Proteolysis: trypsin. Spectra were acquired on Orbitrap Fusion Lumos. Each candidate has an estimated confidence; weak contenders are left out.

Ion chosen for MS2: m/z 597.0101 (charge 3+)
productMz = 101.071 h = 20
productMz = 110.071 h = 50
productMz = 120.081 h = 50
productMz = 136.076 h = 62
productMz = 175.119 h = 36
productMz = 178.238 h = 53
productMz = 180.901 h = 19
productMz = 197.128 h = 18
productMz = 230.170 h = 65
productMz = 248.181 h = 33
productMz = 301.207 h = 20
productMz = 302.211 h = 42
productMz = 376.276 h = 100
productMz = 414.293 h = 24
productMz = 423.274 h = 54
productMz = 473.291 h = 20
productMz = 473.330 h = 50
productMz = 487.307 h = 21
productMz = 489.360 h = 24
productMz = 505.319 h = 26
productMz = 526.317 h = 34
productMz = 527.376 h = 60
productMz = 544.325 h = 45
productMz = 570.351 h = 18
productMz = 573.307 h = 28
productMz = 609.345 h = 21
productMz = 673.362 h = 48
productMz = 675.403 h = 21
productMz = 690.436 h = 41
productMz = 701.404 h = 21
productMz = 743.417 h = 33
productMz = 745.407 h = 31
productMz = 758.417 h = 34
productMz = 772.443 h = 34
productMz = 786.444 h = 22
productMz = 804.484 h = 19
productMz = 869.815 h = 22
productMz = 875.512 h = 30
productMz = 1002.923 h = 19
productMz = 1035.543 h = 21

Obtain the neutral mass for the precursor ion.
1788.008 Da, which is the difference m/z − 1.00728 multiplied by 3.

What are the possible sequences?
[+229.1629]-ALLYNAQLEALQGR
Match confidence: secure
Next best: none

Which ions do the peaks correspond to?
230.170 -> cleaved tag; 136.076 -> Imm-Y; 527.376 -> b3; 673.362 -> y6; 544.325 -> y5; 690.436 -> b4; 175.119 -> y1; 875.512 -> b6; 414.293 -> b2; 786.444 -> y7; 301.207 -> b1; 473.291 -> y4; 101.071 -> Imm-Q; 804.484 -> b5

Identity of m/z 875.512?
m/z 875.512, ion b6, the first 6 residues (ALLYNA), charge 1+.

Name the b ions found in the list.
b1, b2, b3, b4, b5 and b6.